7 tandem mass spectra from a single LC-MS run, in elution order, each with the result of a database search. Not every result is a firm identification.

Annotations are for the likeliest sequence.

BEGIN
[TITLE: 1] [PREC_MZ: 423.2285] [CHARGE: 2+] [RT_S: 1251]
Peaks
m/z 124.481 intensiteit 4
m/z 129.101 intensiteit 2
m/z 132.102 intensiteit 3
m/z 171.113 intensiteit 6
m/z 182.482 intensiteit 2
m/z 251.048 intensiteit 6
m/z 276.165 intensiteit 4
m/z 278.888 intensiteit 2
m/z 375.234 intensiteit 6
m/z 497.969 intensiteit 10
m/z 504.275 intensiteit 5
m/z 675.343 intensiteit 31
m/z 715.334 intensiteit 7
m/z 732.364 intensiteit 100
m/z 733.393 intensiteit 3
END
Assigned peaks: none
Match: not identified

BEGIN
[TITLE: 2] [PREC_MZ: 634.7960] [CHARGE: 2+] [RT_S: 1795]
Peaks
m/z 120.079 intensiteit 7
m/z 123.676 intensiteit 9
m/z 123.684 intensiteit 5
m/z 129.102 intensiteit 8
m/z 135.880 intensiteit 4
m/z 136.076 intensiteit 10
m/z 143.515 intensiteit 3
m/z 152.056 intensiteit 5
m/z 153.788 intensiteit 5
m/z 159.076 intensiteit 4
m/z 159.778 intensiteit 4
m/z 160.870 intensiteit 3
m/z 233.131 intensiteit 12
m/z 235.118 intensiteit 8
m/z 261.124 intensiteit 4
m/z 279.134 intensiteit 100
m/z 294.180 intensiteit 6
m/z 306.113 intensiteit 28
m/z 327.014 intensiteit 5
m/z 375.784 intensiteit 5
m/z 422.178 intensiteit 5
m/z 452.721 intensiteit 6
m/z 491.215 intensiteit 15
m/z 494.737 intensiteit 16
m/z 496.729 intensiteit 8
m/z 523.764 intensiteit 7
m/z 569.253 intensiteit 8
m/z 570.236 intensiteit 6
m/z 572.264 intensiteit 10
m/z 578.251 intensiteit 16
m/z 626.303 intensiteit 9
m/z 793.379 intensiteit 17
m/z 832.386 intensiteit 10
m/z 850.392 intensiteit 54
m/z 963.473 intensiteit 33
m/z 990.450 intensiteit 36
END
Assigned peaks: 279.134 [y2+ +PY], 491.215 [y4+ +PD], 578.251 [y5+ +S], 793.379 [y7+ +SK], 850.392 [y8+ +G], 963.473 [y9+ +L], 159.076 [b2+ +SA], 306.113 [b3+ +M[Oxidation]], 990.450 [b10+], 261.124 [y2-H2O+], 832.386 [y8-H2O+], 136.076 [immonium Y]
Match: SAM[Oxidation]LGSKSPDPY (firm, 99%)
Formula: C54H85N13O20S | Calculated monoisotopic mass: 1267.5755 Da

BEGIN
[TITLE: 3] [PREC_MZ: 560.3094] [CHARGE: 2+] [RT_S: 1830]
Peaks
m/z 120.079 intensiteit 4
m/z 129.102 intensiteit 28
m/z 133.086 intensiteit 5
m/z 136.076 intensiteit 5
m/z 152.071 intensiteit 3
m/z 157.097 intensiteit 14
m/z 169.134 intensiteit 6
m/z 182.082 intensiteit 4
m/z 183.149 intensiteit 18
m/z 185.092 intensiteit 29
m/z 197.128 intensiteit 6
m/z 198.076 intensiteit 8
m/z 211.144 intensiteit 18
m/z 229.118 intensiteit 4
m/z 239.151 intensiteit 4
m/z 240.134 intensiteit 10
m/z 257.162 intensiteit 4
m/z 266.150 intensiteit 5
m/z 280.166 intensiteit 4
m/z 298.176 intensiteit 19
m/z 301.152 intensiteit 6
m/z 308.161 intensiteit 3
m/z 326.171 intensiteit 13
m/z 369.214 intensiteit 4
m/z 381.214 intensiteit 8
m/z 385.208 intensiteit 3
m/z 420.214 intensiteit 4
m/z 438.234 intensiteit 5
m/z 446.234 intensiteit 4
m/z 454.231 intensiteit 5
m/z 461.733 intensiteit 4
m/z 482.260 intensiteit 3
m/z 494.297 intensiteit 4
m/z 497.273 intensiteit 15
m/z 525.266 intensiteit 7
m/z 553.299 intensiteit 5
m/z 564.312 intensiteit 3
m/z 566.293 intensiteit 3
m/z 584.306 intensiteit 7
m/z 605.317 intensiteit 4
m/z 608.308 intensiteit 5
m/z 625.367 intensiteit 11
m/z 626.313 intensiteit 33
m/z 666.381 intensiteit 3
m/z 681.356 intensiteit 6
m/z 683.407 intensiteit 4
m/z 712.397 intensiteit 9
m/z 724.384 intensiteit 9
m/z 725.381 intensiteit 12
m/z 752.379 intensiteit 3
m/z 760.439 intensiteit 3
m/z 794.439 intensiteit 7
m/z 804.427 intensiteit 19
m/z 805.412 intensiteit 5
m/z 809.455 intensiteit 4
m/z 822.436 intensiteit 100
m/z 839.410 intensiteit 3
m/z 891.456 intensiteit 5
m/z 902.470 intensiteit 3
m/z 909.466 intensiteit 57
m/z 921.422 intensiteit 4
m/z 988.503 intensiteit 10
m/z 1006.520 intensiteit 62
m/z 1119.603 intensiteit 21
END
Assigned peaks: 182.082 [y1+ +Y], 482.260 [y4+ +ATK], 553.299 [y5+ +A], 681.356 [y6+ +Q], 794.439 [y7+ +L], 909.466 [y8+ +D], 1006.520 [y9+ +P], 211.144 [b2+ +LP], 326.171 [b3+ +D], 891.456 [y8-H2O+], 446.234 [y8-H2O++], 988.503 [y9-H2O+], 308.161 [b3-H2O+], 183.149 [a2+], 298.176 [a3+], 1119.603 [precursor+], 454.231 [int PDLQ], 525.266 [int PDLQA], 136.076 [immonium Y]
Match: LPDLQAATKY (firm, 99%)
Formula: C51H82N12O16 | Calculated monoisotopic mass: 1118.5972 Da

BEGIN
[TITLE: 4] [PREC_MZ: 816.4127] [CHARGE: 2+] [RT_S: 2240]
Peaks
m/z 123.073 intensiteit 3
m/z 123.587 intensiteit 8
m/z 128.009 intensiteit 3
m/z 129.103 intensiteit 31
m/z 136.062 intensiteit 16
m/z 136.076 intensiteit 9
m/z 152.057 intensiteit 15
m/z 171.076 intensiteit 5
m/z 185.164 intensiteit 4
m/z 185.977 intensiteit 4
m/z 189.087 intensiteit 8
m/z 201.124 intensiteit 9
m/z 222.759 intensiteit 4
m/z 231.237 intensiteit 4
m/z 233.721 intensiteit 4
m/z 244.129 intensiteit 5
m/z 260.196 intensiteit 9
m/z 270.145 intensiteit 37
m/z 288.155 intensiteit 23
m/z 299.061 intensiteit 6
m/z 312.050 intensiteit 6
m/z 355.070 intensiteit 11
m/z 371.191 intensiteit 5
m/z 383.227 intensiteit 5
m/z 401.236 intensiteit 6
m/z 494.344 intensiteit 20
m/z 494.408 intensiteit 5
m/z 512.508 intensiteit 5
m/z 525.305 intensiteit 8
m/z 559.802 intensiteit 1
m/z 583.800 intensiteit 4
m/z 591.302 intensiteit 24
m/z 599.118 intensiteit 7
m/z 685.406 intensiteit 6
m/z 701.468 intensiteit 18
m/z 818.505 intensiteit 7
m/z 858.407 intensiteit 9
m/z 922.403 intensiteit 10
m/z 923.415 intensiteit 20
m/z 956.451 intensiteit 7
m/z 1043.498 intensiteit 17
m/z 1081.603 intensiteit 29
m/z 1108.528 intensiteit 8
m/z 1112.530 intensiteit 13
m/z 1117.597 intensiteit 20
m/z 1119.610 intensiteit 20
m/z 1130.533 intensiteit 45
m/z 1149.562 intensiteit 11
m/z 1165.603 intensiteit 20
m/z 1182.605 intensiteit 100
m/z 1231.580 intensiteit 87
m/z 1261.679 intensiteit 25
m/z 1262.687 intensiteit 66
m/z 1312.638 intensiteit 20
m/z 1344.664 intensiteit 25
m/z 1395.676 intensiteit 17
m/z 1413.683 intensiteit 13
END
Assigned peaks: 1043.498 [y9+], 1130.533 [y10+ +S], 1231.580 [y11+ +T], 1344.664 [y12+ +I], 189.087 [b2+ +TS], 288.155 [b3+ +V], 401.236 [b4+ +I], 1312.638 [b12+], 1413.683 [b13+ +T], 201.124 [y2-H2O+], 1112.530 [y10-H2O+], 171.076 [b2-H2O+], 270.145 [b3-H2O+], 383.227 [b4-H2O+], 1395.676 [b13-H2O+], 136.076 [immonium Y]
Match: TSVITSSSTREYTVT (firm, 99%)
Formula: C68H114N18O28 | Calculated monoisotopic mass: 1630.8050 Da

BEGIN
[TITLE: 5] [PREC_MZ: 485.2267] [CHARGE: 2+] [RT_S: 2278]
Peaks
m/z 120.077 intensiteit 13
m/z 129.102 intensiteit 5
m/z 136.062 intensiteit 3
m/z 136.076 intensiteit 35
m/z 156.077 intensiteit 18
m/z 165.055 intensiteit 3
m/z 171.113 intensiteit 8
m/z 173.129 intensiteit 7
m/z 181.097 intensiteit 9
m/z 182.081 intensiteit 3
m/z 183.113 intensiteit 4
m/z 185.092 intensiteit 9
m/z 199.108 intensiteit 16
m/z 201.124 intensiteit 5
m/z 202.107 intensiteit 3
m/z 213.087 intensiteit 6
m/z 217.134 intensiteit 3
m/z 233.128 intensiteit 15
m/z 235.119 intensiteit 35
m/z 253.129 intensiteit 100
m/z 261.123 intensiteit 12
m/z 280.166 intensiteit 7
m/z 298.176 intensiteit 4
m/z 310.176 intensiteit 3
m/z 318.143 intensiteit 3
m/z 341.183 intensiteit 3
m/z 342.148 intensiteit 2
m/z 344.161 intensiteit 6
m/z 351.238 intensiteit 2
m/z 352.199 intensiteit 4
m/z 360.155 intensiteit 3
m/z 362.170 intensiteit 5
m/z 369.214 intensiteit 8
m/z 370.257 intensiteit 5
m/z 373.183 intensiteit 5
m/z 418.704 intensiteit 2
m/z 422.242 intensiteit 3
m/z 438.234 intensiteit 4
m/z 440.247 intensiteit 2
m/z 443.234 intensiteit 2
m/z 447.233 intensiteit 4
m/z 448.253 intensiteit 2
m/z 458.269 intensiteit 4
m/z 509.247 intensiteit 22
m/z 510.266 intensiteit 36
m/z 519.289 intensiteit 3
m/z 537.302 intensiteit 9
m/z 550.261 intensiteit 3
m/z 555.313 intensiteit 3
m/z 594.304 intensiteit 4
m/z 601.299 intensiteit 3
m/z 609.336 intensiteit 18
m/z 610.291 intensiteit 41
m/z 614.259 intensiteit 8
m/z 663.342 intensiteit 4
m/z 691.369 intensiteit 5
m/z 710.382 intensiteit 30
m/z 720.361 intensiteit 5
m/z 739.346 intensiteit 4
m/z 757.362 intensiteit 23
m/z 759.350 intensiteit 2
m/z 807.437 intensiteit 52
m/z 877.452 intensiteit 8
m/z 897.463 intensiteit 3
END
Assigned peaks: 182.081 [y1+ +Y], 509.247 [y5+], 610.291 [y6+ +T], 757.362 [y7+ +F], 213.087 [b2+ +DP], 360.155 [b3+ +F], 739.346 [y7-H2O+], 418.704 [y8-H2O++], 342.148 [b3-H2O+], 614.259 [b7-H2O+], 185.092 [a2+], 136.076 [immonium Y]
Match: DPFTGGGRY (good, 85%)
Formula: C43H60N12O14 | Calculated monoisotopic mass: 968.4352 Da
Probably mixed in: YPTVASVPH/2 at m/z 485.76, with 156.077 [y1+], 253.129 [y2+], 261.123 [b2+], 352.199 [y3+], 362.170 [b3+], 510.266 [y5+], 609.336 [y6+], 710.382 [y7+], 807.437 [y8+]

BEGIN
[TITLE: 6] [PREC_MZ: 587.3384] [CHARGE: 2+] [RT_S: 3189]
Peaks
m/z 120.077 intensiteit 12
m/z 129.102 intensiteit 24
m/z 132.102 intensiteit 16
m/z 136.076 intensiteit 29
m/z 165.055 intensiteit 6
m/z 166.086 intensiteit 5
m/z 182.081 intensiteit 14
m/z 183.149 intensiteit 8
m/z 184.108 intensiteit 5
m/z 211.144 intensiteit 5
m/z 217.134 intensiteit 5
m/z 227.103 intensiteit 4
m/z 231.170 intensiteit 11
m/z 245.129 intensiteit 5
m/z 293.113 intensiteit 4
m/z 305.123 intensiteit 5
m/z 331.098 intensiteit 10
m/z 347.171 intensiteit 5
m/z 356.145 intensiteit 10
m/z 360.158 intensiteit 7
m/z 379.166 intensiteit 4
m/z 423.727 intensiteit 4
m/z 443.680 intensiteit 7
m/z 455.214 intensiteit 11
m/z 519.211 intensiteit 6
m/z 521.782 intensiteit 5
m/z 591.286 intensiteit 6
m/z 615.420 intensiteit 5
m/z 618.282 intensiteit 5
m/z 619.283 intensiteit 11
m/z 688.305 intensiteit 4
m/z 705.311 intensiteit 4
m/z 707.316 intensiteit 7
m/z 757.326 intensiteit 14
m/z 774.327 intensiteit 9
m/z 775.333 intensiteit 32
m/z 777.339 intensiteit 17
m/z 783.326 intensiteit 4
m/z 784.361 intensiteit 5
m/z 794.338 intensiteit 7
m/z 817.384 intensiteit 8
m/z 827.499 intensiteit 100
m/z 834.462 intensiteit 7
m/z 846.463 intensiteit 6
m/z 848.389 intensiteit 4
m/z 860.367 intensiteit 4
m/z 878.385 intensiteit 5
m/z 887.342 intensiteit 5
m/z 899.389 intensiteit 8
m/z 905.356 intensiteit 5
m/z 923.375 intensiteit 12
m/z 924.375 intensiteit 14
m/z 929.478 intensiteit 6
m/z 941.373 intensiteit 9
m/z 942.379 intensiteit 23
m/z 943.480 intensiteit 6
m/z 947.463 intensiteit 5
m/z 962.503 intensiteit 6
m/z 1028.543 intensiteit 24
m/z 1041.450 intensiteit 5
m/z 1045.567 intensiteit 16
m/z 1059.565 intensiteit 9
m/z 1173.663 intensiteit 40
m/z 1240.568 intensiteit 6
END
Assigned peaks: none
Match: no reliable match

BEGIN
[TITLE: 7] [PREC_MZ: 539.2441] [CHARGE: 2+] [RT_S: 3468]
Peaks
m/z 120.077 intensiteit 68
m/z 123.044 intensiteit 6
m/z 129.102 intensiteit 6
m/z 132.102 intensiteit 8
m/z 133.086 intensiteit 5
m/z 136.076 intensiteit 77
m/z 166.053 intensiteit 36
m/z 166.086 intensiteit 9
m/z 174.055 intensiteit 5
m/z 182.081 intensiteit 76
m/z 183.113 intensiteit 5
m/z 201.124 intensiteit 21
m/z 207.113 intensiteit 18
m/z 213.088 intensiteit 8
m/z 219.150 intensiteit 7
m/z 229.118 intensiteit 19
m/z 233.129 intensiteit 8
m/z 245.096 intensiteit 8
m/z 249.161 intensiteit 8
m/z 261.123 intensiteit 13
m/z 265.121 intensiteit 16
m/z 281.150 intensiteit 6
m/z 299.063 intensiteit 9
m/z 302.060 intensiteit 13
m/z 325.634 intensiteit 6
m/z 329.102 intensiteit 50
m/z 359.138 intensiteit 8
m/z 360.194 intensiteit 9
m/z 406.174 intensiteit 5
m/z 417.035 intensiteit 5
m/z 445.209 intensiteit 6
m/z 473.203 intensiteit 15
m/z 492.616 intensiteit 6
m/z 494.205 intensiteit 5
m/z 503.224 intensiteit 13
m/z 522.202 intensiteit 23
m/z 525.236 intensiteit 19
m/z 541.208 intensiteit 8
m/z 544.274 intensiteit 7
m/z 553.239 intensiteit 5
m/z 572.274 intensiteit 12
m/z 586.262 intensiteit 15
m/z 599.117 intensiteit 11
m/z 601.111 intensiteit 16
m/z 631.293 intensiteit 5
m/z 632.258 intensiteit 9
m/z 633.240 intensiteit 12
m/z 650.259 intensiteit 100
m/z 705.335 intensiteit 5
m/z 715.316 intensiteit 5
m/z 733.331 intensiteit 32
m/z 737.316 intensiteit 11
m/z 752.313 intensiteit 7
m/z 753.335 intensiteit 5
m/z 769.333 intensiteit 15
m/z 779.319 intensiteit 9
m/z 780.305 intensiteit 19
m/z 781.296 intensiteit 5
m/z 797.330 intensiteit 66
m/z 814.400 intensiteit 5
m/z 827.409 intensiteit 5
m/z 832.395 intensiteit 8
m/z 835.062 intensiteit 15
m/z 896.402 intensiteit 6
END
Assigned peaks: 182.081 [y1+ +Y], 281.150 [y2+ +V], 245.096 [b2+ +M[Oxidation]P], 359.138 [b3+ +N], 522.202 [b4+ +Y], 650.259 [b5+ +Q], 797.330 [b6+ +F], 896.402 [b7+ +V], 586.262 [b5-CH4SO+], 632.258 [b5-H2O+], 633.240 [b5-NH3+], 733.331 [b6-CH4SO+], 779.319 [b6-H2O+], 780.305 [b6-NH3+], 832.395 [b7-CH4SO+], 494.205 [a4+], 769.333 [a6+], 406.174 [int NYQ], 503.224 [int PNYQ], 553.239 [int NYQF], 136.076 [immonium Y]
Match: M[Oxidation]PNYQFVY (good, 95%)
Formula: C51H68N10O14S | Calculated monoisotopic mass: 1076.4637 Da

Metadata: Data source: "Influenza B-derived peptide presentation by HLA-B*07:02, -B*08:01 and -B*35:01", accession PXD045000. The analysed material came from Homo sapiens. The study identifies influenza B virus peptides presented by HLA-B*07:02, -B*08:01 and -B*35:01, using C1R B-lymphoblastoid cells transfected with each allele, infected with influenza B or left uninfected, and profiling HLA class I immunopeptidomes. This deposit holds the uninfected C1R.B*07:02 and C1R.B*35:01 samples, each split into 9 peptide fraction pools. Sample conditions: strain: C1R.B*35:01; material: B-lymphoblastoid cells; genotype: transfected with HLA-B*35:01; treatment: uninfected; extract: HLA class I peptides immunopurified with W6/32 antibody; fraction: pool 3. The experiment did not involve protease digestion of the sample. The experiment used Q Exactive as its mass spectrometer.